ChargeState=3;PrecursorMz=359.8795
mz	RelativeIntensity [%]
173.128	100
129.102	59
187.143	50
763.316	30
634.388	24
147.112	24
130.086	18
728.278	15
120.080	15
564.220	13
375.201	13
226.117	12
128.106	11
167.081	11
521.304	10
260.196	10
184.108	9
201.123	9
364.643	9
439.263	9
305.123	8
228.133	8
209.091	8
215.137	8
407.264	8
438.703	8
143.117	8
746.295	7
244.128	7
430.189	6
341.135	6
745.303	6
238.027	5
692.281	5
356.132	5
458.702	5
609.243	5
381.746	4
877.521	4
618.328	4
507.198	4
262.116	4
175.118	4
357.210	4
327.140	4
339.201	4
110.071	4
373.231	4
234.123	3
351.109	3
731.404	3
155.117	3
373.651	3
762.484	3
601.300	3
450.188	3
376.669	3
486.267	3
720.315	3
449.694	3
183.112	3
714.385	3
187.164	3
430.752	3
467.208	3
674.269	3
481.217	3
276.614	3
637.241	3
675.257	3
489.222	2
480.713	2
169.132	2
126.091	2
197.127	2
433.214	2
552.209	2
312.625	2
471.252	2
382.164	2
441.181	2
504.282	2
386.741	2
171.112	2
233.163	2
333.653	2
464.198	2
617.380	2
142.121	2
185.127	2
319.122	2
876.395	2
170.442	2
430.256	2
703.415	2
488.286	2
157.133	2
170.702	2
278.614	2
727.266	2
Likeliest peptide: SLDKLNFLK, confident
Elemental formula: C50H84N12O14
Monoisotopic mass: 1076.6230 Da
Bond coverage: 7 of 8
Measured neutral mass: 1076.617 Da
Peak annotations: 147.112 is y1 | 260.196 is y2 | 407.264 is y3 | 521.304 is y4 | 634.388 is y5 | 762.484 is y6 | 381.746 is y6^2 | 439.263 is y7^2 | 201.123 is b2 | 129.102 is y1-18 | 130.086 is y1-17 | 504.282 is y4-17 | 373.231 is y6-17^2 | 430.256 is y7-18^2 | 183.112 is b2-18 | 173.128 is a2 | 357.210 is internal LDK | 375.201 is internal LNF | 471.252 is internal DKLN | 488.286 is internal LNFL | 120.080 is immonium F

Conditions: The proteins underwent trypsin digestion. Note that the data were acquired on Orbitrap Exploris 480 with HCD fragmentation.